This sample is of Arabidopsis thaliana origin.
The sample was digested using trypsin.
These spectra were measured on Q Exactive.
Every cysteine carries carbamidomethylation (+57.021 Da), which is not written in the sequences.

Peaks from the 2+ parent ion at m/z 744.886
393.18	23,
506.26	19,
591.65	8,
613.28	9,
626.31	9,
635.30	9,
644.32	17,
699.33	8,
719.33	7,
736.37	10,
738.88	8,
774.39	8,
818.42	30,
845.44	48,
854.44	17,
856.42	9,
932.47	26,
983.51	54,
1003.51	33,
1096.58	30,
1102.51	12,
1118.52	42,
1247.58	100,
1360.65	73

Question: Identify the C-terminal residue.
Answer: Lysine, i.e. K.

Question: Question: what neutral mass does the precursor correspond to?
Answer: 1487.757 Da, which is the difference m/z − 1.00728 multiplied by 2.

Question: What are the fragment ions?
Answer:
  1247.58 y(11)
  1360.65 y(12)
  983.51 b(9)
  845.44 y(7)
  1118.52 y(10)
  1003.51 y(9)
  1096.58 b(10)
  932.47 y(8)
  393.18 y(3)
  506.26 y(4)
  644.32 b(6)
  736.37 precursor-17(2+)
  626.31 b(6)-18
  635.30 y(5)
  699.33 int(PLEIMD)

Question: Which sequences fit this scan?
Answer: KLEDASPLEIMDK 0.99

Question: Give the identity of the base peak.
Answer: The annotation at m/z 1247.58 is y(11), which stands for the last 11 residues (EDASPLEIMDK), charge 1+.

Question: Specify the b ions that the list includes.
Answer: b6, b9 and b10.

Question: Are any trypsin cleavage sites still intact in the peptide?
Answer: Cleavage did not occur after K1; the total is 1.

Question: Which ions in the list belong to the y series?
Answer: y3, y4, y5, y7, y8, y9, y10, y11 and y12.